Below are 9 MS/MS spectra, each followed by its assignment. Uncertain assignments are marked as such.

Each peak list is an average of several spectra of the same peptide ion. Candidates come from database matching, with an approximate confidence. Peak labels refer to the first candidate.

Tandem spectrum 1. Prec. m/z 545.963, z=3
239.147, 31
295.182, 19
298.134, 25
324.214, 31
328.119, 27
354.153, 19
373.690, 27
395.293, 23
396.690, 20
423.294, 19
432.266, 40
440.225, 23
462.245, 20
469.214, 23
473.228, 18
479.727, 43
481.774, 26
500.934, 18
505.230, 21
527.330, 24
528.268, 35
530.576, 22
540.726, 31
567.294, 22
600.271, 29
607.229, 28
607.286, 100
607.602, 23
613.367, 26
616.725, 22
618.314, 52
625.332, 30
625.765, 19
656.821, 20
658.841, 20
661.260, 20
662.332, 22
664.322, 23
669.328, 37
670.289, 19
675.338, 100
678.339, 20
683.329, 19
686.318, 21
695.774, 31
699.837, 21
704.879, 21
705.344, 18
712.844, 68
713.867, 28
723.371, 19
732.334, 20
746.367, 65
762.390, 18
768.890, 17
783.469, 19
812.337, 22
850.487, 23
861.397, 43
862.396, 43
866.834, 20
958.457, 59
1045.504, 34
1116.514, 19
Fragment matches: {"y7 2+": 373.690, "a4": 395.293, "b4": 423.294, "y9 2+": 479.727, "y12 2+": 607.286, "y5": 618.314, "y13 2+": 656.821, "y6": 675.338, "y14 2+": 705.344, "y7": 746.367, "y8": 861.397, "y8 isotope": 862.396, "y9": 958.457, "y11": 1116.514}
Candidate: LLPVPASPDAGADWVK
Reliability: 0.99
Theoretical neutral mass: 1634.8668 Da

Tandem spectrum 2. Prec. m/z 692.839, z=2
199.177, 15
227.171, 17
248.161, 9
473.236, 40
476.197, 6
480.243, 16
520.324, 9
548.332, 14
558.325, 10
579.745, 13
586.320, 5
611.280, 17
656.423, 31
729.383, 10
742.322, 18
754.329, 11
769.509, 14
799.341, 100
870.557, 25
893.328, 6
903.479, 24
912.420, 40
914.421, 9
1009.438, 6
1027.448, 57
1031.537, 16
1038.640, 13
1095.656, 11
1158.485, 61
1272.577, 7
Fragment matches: {"a2": 199.177, "b2": 227.171, "y2": 248.161, "b4": 473.236, "y4": 480.243, "a5": 558.325, "y10 2+": 579.745, "b5": 586.320, "y5": 611.280, "y6": 742.322, "y7": 799.341, "y8": 912.420, "y9-H2O": 1009.438, "y9": 1027.448, "y10": 1158.485}
Candidate: LLMDIGMMTMTK
Reliability: 0.99
Theoretical neutral mass: 1383.6634 Da

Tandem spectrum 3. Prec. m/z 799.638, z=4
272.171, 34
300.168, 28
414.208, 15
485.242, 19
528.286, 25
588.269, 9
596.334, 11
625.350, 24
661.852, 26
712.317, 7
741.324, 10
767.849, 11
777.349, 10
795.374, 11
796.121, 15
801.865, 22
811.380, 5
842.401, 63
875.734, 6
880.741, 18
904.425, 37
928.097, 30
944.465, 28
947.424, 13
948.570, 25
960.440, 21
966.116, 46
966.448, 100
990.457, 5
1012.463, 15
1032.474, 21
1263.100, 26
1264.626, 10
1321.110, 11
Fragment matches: {"a2": 272.171, "b2": 300.168, "b3": 414.208, "b4": 485.242, "y4": 528.286, "precursor-NH3 4+": 795.374, "y15-NH3 2+": 811.380, "y23 3+": 842.401, "y24 3+": 880.741, "y25 3+": 904.425, "y26 3+": 928.097, "y8": 944.465, "y27 3+": 966.116, "y27 3+ isotope": 966.448, "y18 2+": 1012.463, "y23 2+": 1263.100}
Candidate: LWNAADPGFSLHTFTGHN[Deamidated]GQVTSLDFHPK
Reliability: 0.80
Also possible: LWNAADPGFSLHTFTGHNGQ[Deamidated]VTSLDFHPK [0.05]
The fragments leave the site open.

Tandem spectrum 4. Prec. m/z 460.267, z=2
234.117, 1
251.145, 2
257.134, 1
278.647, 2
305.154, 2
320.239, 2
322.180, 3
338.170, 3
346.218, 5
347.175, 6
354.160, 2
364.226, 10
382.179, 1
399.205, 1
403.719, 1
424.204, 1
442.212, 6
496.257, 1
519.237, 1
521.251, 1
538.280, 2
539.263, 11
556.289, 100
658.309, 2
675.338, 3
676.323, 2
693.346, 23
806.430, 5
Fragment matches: {"internal-LH": 251.145, "y4 2+": 278.647, "y2-NH3": 305.154, "y2": 322.180, "b3-H2O": 346.218, "y5 2+": 347.175, "b3": 364.226, "internal-PHF": 382.179, "y6 2+": 403.719, "y3-NH3": 442.212, "internal-HPHF": 519.237, "y4-H2O": 538.280, "y4-NH3": 539.263, "y4": 556.289, "y5-NH3": 676.323, "y5": 693.346, "y6": 806.430}
Candidate: LLHPHFR
Reliability: 0.99
Theoretical neutral mass: 918.5188 Da

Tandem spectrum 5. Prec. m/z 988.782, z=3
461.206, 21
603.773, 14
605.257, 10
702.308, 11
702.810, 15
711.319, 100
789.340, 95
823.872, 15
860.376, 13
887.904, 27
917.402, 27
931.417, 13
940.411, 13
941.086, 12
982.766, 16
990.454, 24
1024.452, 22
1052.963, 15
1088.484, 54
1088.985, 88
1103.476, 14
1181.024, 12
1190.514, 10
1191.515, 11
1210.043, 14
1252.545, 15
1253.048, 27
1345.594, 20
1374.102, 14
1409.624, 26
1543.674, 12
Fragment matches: {"y4": 461.206, "b11 2+": 603.773, "y6": 605.257, "b13-H2O 2+": 702.308, "b13-NH3 2+": 702.810, "b13 2+": 711.319, "y8": 789.340, "b15 2+": 823.872, "y9": 860.376, "b16 2+": 887.904, "y10": 917.402, "b17 2+": 931.417, "precursor-H2O 3+": 982.766, "b18 2+": 1024.452, "b19 2+": 1052.963, "b20 2+": 1088.484, "b20 2+ isotope": 1088.985, "y11": 1103.476, "y12": 1190.514, "y12 isotope": 1191.515, "b24 2+": 1252.545, "b24 2+ isotope": 1253.048, "b25 2+": 1345.594, "b26 2+": 1374.102, "b27 2+": 1409.624, "y15": 1543.674}
Candidate: PRPPPEETGMNSQPQQSWGAPSGSWGAQ
Reliability: 0.90
Theoretical neutral mass: 2963.3257 Da

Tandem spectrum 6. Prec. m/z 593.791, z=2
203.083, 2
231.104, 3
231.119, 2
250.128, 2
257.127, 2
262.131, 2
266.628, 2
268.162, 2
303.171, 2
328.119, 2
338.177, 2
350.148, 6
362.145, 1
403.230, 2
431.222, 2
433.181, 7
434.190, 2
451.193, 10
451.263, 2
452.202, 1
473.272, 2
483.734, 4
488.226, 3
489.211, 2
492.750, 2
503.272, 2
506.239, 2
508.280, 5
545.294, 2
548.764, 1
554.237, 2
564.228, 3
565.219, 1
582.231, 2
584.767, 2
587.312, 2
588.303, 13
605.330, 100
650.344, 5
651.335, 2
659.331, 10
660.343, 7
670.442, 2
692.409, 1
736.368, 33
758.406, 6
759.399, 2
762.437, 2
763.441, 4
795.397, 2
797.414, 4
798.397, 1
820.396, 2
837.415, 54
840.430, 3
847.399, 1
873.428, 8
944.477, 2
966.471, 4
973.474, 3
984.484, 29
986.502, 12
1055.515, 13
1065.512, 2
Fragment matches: {"b2": 203.083, "internal-PGL": 268.162, "y5 2+": 303.171, "y2": 338.177, "b3": 350.148, "internal-PGLY": 431.222, "b4-H2O": 433.181, "b4-H2O isotope": 434.190, "b4": 451.193, "y3": 451.263, "b4 isotope": 452.202, "y8-H2O 2+": 483.734, "y8 2+": 492.750, "y4": 508.280, "a5": 554.237, "b5-H2O": 564.228, "b5": 582.231, "y5-NH3": 588.303, "y5": 605.330, "y6": 736.368, "y7-NH3": 820.396, "y7": 837.415, "y8-H2O": 966.471, "y8": 984.484, "y9": 1055.515}
Candidate: MAFTMPGLYR
Reliability: 0.99
Theoretical neutral mass: 1185.5675 Da

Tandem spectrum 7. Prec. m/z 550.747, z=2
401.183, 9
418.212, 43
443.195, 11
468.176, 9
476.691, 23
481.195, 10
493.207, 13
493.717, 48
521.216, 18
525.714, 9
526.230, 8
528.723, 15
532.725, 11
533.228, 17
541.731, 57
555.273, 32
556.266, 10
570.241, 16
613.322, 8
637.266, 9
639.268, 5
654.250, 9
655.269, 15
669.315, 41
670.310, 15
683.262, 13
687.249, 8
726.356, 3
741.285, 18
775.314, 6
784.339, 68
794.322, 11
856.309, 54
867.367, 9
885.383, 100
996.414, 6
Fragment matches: {"y3-NH3": 401.183, "y3": 418.212, "y7 2+": 443.195, "internal-TDNH": 468.176, "y8 2+": 493.717, "precursor-H2O 2+": 541.731, "y4": 555.273, "a6": 655.269, "y5": 669.315, "y5 isotope": 670.310, "b6": 683.262, "y6": 784.339, "y7-H2O": 867.367, "y7": 885.383}
Candidate: NTTDNHWGR
Reliability: 0.99
Theoretical neutral mass: 1099.4795 Da

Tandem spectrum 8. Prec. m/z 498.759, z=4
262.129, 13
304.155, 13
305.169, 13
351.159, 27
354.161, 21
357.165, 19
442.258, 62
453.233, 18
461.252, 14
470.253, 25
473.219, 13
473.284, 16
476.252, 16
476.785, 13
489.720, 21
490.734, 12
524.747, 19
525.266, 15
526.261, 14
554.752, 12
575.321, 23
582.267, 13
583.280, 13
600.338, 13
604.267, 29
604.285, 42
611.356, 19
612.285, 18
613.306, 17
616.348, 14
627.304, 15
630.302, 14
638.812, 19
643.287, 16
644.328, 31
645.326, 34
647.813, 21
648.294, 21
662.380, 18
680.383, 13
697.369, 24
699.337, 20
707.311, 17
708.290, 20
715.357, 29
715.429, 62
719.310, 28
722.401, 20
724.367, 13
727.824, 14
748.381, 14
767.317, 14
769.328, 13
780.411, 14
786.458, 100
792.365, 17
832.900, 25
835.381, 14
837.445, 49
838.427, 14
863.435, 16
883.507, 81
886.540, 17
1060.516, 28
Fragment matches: {"y3": 461.252, "y10-H2O 2+": 638.812, "y10 2+": 647.813, "b6-H2O": 680.383, "y5": 697.369, "y11-NH3 2+": 719.310, "y11 2+": 727.824, "y13 2+": 832.900, "y8": 1060.516}
Candidate: LITPIC[Carbamidomethyl]PHYAEHVWQK
Reliability: 0.90
Theoretical neutral mass: 1991.0087 Da

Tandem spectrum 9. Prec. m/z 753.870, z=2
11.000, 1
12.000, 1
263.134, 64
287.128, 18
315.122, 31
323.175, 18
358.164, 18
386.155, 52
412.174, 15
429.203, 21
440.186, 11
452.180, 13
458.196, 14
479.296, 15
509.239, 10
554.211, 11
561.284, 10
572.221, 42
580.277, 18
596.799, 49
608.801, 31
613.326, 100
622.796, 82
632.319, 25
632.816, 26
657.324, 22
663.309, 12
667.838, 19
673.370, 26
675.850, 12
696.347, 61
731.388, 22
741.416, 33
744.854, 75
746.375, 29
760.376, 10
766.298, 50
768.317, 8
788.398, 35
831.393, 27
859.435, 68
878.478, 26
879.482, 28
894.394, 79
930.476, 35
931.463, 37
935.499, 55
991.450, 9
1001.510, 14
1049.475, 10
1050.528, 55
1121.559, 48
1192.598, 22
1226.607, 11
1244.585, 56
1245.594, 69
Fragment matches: {"y2": 263.134, "a4": 287.128, "b4": 315.122, "internal-GHK": 323.175, "a5": 358.164, "b5": 386.155, "b7-H2O": 554.211, "y11 2+": 561.284, "b7": 572.221, "y12 2+": 596.799, "y6": 613.326, "b14 2+": 622.796, "y13 2+": 632.319, "y13 2+ isotope": 632.816, "y14 2+": 667.838, "y15 2+": 696.347, "y7": 741.416, "precursor-H2O 2+": 744.854, "b9": 766.298, "y8": 878.478, "y8 isotope": 879.482, "b10": 894.394, "y9": 935.499, "b11": 991.450, "y10": 1050.528, "y11": 1121.559, "y12": 1192.598, "b14": 1244.585, "b14 isotope": 1245.594}
Candidate: N[Deamidated]GAAAADGHKPGPVPF
Reliability: 0.99
Theoretical neutral mass: 1505.7263 Da

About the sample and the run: Organism of origin: Zea mays. Ion dissociation was performed by CID.